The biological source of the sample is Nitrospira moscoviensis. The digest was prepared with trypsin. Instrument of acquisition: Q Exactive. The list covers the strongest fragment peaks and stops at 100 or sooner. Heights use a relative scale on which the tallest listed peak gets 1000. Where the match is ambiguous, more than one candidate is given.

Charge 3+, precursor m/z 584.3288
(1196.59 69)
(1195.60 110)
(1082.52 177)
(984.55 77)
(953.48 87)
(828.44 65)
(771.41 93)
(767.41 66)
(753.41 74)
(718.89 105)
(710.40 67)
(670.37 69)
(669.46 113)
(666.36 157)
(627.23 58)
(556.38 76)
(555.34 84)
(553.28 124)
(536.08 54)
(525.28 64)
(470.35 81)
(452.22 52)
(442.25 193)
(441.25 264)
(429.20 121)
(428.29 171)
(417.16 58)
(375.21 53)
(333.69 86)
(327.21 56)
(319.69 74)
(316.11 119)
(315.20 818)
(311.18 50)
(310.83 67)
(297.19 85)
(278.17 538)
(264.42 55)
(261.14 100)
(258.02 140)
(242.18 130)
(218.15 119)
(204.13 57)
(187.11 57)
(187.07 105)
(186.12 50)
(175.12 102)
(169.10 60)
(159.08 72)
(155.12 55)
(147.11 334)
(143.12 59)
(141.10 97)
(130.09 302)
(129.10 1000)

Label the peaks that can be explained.
* 147.11 = y1+
* 218.15 = y2+
* 315.20 = y3+
* 428.29 = y4+
* 556.38 = y5+
* 669.46 = y6+
* 327.21 = b3+
* 441.25 = b4+
* 666.36 = b6+
* 333.69 = b6++
* 767.41 = b7+
* 953.48 = b9+
* 1082.52 = b10+
* 1195.60 = b11+
* 718.89 = b13++
* 129.10 = y1-H2O+
* 130.09 = y1-NH3+
* 297.19 = y3-H2O+
* 261.14 = b5-NH3++
* 375.21 = b7-H2O++
* 143.12 = a2+
* 141.10 = internal PA-CO
* 159.08 = internal TG
* 169.10 = internal PA
* 187.07 = internal GE
* 242.18 = internal IK
* 316.11 = internal GEE
* 417.16 = internal TGEE
* 429.20 = internal GEEI

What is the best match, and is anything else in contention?
* IGRNPQTGEEIKIPAK - almost certain, 99%

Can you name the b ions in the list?
b3, b4, b6, b7, b9, b10, b11 and b13.